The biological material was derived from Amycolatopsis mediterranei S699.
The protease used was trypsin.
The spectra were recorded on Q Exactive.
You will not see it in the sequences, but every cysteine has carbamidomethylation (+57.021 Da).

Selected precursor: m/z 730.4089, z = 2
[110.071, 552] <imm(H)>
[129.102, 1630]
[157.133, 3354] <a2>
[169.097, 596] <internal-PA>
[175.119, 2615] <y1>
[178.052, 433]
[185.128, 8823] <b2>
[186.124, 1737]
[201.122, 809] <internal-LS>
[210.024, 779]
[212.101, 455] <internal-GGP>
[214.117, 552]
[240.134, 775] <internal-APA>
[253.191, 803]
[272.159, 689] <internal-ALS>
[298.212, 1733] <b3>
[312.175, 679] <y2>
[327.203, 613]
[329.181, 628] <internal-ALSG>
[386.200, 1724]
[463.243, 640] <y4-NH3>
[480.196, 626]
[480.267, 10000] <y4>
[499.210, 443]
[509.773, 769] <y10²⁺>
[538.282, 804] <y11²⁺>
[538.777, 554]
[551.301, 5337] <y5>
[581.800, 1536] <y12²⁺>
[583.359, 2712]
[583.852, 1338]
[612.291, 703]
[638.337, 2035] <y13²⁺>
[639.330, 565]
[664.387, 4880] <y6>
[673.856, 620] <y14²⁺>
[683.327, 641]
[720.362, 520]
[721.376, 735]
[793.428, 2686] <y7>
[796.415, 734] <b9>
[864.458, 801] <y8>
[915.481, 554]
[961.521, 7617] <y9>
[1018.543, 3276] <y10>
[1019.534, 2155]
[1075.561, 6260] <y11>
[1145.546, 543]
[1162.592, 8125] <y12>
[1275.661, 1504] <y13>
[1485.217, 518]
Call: IALSGGPAELAPAHR - very likely, 90%
Mods: none
Molecular formula: C64H106N20O19
Explained intensity: 79%
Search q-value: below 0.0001
From protein: Uncharacterized protein (RAM_03145, A0A9R0NR91)
Precursor neutral mass: 1458.803 Da